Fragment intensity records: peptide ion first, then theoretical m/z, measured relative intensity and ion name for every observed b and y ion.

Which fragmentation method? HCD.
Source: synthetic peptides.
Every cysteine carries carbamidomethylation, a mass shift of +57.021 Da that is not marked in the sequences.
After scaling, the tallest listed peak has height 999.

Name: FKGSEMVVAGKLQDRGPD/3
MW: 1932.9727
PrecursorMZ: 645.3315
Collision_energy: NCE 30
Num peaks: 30
134.045 117 y(1)
231.098 336 y(2)
276.171 299 b(2)
288.119 41 y(3)
333.192 39 b(3)
390.191 21 b(7)²⁺
444.220 123 y(4)
464.746 62 y(8)²⁺
493.257 73 y(9)²⁺
528.775 132 y(10)²⁺
549.267 35 b(5)
559.247 128 y(5)
578.309 150 y(11)²⁺
627.844 84 y(12)²⁺
680.307 72 b(6)
687.306 275 y(6)
693.364 115 y(13)²⁺
757.885 55 y(14)²⁺
779.376 127 b(7)
800.390 387 y(7)
801.401 254 y(15)²⁺
829.912 999 y(16)²⁺
878.444 56 b(8)
893.959 65 y(17)²⁺
928.485 86 y(8)
949.481 40 b(9)
985.506 304 y(9)
1056.543 301 y(10)
1155.612 183 y(11)
1254.680 48 y(12)

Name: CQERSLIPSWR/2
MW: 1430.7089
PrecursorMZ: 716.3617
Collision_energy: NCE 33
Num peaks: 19
175.119 999 y(1)
289.096 195 b(2)
361.198 150 y(2)
418.139 78 b(3)
444.224 67 b(7)²⁺
448.230 64 y(3)
507.796 417 y(8)²⁺
545.283 980 y(4)
572.317 73 y(9)²⁺
574.240 117 b(4)
636.346 61 y(10)²⁺
658.367 154 y(5)
661.272 54 b(5)
771.451 115 y(6)
774.356 163 b(6)
858.483 391 y(7)
887.440 834 b(7)
1071.525 175 b(9)
1257.604 160 b(10)

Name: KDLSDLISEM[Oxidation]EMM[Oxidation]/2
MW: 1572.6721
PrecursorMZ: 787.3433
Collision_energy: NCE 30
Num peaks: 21
166.053 999 y(1)
244.129 68 b(2)
297.094 479 y(2)
357.213 116 b(3)
426.136 37 y(3)
444.245 49 b(4)
501.261 21 b(9)²⁺
559.272 168 b(5)
573.172 127 y(4)
574.779 25 b(10)²⁺
639.300 50 b(11)²⁺
672.356 287 b(6)
702.214 28 y(5)
785.440 586 b(7)
789.246 167 y(6)
872.472 79 b(8)
902.330 42 y(7)
1001.515 102 b(9)
1148.550 64 b(10)
1277.593 105 b(11)
1408.633 39 b(12)

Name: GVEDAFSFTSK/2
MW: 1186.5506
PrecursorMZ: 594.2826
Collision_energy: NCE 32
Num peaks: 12
147.113 423 y(1)
157.097 848 b(2)
234.145 286 y(2)
286.140 121 b(3)
335.193 539 y(3)
401.167 97 b(4)
482.261 343 y(4)
569.293 999 y(5)
716.361 800 y(6)
787.398 565 y(7)
902.425 849 y(8)
1031.468 900 y(9)